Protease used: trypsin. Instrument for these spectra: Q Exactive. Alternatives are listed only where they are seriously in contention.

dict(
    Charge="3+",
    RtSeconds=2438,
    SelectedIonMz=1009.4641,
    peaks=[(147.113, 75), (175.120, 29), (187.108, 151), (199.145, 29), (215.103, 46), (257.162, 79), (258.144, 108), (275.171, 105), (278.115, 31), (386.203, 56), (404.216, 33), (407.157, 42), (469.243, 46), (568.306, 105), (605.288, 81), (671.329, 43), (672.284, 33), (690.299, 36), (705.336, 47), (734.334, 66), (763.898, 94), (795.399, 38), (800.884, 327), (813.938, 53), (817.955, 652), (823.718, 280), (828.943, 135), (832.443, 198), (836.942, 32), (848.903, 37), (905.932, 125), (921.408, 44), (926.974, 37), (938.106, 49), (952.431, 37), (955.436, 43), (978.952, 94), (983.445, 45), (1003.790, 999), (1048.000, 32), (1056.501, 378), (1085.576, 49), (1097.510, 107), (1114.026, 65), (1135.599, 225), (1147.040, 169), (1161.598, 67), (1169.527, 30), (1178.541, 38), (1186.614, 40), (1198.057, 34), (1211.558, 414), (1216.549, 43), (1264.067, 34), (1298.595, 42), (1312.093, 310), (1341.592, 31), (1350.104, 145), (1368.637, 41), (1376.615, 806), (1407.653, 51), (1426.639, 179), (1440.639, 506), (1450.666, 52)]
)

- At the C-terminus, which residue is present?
  Lysine (K).

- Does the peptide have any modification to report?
  None to report.

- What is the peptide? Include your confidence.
  DVLDDLEDRPEEIRDYYGVESNEQK
Assignment confidence: very strong

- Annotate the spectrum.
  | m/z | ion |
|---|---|
| 147.113 | y1 |
| 187.108 | a2 |
| 215.103 | b2 |
| 257.162 | y2-H2O |
| 258.144 | y2-NH3 |
| 275.171 | y2 |
| 386.203 | y3-H2O |
| 404.216 | y3 |
| 605.288 | y5 |
| 671.329 | b6 |
| 734.334 | y6 |
| 800.884 | y13^2+ |
| 905.932 | b15^2+ |
| 921.408 | y15-NH3^2+ |
| 938.106 | y23^3+ |
| 978.952 | b16-NH3^2+ |
| 1003.790 | p-NH3^3+ |
| 1048.000 | y17-NH3^2+ |
| 1056.501 | y17^2+ |
| 1097.510 | b18^2+ |
| 1114.026 | y18^2+ |
| 1147.040 | b19^2+ |
| 1169.527 | y19-H2O^2+ |
| 1178.541 | y19^2+ |
| 1211.558 | b20^2+ |
| 1216.549 | y10 |
| 1312.093 | b22^2+ |
| 1341.592 | y22-NH3^2+ |
| 1350.104 | y22^2+ |
| 1376.615 | b23^2+ |
| 1426.639 | b12 |
| 1440.639 | b24^2+ |